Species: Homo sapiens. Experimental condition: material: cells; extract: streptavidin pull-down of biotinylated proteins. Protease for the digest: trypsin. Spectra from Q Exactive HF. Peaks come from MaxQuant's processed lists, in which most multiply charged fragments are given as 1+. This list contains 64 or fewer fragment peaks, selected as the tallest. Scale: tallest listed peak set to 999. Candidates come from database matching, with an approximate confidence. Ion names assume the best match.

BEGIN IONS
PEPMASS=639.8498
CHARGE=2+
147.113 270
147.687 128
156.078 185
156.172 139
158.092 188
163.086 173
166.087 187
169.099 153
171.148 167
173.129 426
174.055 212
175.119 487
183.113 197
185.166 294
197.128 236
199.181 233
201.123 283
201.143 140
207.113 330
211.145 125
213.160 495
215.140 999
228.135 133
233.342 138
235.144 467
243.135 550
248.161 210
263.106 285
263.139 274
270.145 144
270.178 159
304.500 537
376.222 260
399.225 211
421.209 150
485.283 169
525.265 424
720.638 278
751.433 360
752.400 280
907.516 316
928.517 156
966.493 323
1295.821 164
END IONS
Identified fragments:
* 147.113 = y1
* 248.161 = y2
* 525.265 = y4
* 751.433 = y6
* 376.222 = y6(2+)
* 907.516 = y8
* 243.135 = b2
* 421.209 = y3-NH3
* 215.140 = a2
* 399.225 = internal EGVL
Candidate: LEEGVLLSW[Trp->Kynurenin]TK
Estimated probability: 90%
Next best: -
Elemental formula: C58H95N13O19
From protein: Hexokinase HKDC1 (HKDC1, Q2TB90)
Location: 163-173
Organism: Homo sapiens
Measured neutral mass: 1277.685 Da